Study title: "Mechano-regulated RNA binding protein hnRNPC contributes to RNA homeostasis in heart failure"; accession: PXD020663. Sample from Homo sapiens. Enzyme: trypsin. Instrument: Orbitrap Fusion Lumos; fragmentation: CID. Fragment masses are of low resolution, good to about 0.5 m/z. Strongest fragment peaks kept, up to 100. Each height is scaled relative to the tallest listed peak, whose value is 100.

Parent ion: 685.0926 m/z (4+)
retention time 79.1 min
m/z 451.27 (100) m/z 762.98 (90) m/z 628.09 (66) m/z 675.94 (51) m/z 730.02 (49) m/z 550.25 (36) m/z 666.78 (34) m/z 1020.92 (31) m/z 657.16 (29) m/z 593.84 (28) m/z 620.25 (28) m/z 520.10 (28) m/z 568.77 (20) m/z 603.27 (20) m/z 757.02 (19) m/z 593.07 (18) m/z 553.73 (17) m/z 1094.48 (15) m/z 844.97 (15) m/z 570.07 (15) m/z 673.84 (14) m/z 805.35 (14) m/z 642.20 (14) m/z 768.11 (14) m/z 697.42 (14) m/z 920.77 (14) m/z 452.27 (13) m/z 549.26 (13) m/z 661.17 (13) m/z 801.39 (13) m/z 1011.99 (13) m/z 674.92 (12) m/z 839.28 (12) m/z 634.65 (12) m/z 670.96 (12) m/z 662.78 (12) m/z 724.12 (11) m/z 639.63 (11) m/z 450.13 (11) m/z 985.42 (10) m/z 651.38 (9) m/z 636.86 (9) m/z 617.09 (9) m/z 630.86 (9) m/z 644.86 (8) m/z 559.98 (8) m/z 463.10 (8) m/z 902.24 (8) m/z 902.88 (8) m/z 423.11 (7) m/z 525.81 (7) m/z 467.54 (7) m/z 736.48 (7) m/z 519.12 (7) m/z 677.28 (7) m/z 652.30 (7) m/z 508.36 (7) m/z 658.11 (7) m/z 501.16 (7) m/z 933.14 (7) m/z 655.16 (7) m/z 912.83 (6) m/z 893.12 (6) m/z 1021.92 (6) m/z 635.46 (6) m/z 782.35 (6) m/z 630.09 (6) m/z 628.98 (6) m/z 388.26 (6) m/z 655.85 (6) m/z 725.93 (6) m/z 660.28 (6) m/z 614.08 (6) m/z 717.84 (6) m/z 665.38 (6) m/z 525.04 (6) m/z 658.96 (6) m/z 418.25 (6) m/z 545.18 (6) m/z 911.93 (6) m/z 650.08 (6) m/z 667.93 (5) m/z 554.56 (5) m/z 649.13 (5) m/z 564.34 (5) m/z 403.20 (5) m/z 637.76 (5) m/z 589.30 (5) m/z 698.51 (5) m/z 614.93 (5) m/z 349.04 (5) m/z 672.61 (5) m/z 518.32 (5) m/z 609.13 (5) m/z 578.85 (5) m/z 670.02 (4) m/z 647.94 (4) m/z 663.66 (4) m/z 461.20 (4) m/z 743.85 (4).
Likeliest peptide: (+304.21)-LMAGQEDSN(-17.03)GC(+57.02)INYEAFVK(+304.21)
Confidence: 70%
Neutral mass: 2736.341 Da
Assignments: b1+ at 418.25 | y1+ at 451.27 | y1+ 13C at 452.27 | b2+ at 549.26 | y2+ at 550.25 | b9++ at 617.09 | b3+ at 620.25 | b10-H2O++ at 636.86 | b4+ at 677.28 | y3+ at 697.42 | y3+ 13C at 698.51 | y11++ at 801.39 | b5+ at 805.35 | b13++ at 839.28 | y12++ at 844.97 | y13++ at 902.24 | b14++ at 920.77 | b15++ at 985.42 | b16-H2O++ at 1011.99 | b16++ at 1020.92 | b17++ at 1094.48